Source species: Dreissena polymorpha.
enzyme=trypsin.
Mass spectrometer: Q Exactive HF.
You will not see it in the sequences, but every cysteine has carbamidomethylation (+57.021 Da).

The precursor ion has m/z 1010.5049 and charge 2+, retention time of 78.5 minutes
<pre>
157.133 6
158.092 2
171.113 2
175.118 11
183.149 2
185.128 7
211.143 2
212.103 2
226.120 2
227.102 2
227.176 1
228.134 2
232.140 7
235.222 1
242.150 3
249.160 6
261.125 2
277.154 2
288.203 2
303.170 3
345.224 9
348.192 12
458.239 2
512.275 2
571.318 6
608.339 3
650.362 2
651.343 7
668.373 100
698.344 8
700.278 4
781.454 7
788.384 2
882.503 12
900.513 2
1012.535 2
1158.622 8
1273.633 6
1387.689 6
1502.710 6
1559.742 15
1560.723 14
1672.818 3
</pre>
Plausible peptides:
  ALYLGDNDFETLPPEIGR (99%)
Elemental formula: C91H138N22O30 | Precursor mass error: +0.2 ppm | Explained intensity: 82% | Cleavages seen: 14 of 17 | Source protein: Disease resistance R13L4/SHOC-2-like LRR domain-containing protein (DPMN_075627, A0A9D4BF28) | Organism: Dreissena polymorpha | Stretches of unproven order: A1-L2, F9-E10, P14-E15
Peak assignments:
  157.13 a2
  158.09 y1-NH3
  171.11 internal-LG
  175.12 y1
  183.15 internal-LP-CO
  185.13 b2
  211.14 internal-LP
  227.10 internal-PE
  232.14 y2
  249.16 internal-LY-CO
  277.15 internal-LY
  345.22 y3
  348.19 b3
  571.32 y5
  650.36 y6-H2O
  651.34 y6-NH3
  668.37 y6
  781.45 y7
  882.50 y8
  1158.62 y10
  1273.63 y11
  1387.69 y12
  1502.71 y13
  1559.74 y14
  1672.82 y15